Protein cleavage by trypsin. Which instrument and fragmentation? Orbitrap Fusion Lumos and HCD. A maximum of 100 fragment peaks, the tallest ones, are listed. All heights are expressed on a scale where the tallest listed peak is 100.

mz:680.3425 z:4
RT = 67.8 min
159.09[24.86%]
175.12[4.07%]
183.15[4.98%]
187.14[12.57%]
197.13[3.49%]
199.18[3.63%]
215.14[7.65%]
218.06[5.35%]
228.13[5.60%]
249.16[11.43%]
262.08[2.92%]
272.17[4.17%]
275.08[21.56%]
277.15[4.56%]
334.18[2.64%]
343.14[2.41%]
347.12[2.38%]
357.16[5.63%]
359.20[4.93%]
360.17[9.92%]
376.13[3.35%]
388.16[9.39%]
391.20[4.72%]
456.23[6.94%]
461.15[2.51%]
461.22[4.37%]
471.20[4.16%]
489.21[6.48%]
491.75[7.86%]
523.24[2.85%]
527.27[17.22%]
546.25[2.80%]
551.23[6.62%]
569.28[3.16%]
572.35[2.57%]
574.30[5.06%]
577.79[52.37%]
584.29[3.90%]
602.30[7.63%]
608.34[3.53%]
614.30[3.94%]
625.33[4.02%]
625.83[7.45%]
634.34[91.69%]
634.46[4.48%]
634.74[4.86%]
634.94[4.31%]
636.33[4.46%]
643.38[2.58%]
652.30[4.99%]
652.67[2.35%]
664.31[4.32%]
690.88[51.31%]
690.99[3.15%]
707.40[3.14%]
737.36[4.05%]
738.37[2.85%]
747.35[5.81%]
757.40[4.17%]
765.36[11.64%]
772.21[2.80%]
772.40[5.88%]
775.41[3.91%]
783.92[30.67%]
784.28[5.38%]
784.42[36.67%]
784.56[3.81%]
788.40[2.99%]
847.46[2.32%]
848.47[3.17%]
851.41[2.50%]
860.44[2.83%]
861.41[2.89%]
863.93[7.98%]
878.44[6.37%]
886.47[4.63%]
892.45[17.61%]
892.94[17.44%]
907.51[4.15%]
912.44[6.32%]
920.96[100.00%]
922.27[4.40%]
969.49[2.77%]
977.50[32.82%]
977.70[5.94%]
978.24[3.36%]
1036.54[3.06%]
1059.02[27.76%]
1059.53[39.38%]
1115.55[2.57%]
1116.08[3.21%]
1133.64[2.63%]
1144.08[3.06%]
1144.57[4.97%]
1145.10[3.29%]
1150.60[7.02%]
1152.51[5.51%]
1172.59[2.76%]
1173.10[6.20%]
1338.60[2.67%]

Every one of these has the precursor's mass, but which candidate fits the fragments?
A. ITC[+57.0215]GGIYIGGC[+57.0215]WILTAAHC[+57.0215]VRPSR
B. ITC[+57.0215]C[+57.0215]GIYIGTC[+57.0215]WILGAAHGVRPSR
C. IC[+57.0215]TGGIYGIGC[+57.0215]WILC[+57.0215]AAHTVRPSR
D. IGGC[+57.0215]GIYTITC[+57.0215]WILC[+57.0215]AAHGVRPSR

Select A (ITC[+57.0215]GGIYIGGC[+57.0215]WILTAAHC[+57.0215]VRPSR).

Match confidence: 99%
Marked peaks: 175.12 y1; 359.20 y3; 456.23 y7++; 491.75 y8++; 527.27 y9++; 577.79 y10++; 634.34 y11++; 690.88 y12++; 783.92 y13++; 863.93 y14++; 892.45 y15++; 920.96 y16++; 614.30 y16+++; 977.50 y17++; 1059.02 y18++; 1115.55 y19++; 1144.08 y20++; 1172.59 y21++; 215.14 b2; 489.21 b5; 602.30 b6; 765.36 b7; 878.44 b8; 1152.51 b11; 1338.60 b12; 569.28 y10-NH3++; 625.33 y11-H2O++; 625.83 y11-NH3++; 775.41 y13-NH3++; 912.44 y16-NH3++; 197.13 b2-H2O; 357.16 b3-H2O; 471.20 b5-H2O; 584.29 b6-H2O; 747.35 b7-H2O; 860.44 b8-H2O; 187.14 a2; 574.30 a6; 218.06 int(C[+57.0215]G); 228.13 int(GGI); 249.16 int(IY-CO); 262.08 int(TC[+57.0215]); 275.08 int(C[+57.0215]GG); 277.15 int(IY); 334.18 int(GIY); 347.12 int(C[+57.0215]W); 376.13 int(TC[+57.0215]GG); 388.16 int(C[+57.0215]GGI); 391.20 int(GGIY); 159.09 W immonium; 784.42 y13++ iso1; 1059.53 y18++ iso1; 1144.57 y20++ iso1; 1173.10 y21++ iso1